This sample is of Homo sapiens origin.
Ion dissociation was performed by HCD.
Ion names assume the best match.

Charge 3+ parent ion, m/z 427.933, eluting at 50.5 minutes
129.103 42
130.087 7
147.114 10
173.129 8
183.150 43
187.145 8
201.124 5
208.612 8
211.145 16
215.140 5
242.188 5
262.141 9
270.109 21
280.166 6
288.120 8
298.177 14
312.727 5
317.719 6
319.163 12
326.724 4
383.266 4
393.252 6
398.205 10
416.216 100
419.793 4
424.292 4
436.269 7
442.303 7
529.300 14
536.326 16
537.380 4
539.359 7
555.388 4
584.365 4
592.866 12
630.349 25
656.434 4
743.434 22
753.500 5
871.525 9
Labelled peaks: 147.114 y1, 529.300 y4, 630.349 y5, 743.434 y6, 871.525 y7, 436.269 y7++, 536.326 y9++, 592.866 y10++, 211.145 b2, 298.177 b3, 539.359 b5, 326.724 b6++, 753.500 b7, 129.103 y1-H2O, 130.087 y1-NH3, 584.365 y10-NH3++, 280.166 b3-H2O, 393.252 b4-H2O, 317.719 b6-H2O++, 183.150 a2, 173.129 int LS-CO, 187.145 int IT-CO, 201.124 int LS, 215.140 int IT, 442.303 int LSIK
Sequence: PLSIKITRPEK
Confidence in the match: 0.90
Also possible: none close
Elemental formula: C58H104N16O16
Calculated mass: 1280.7816 Da
Intensity explained: 60%
Bonds covered: 8 of 10
Order not shown by the fragments: R8-E10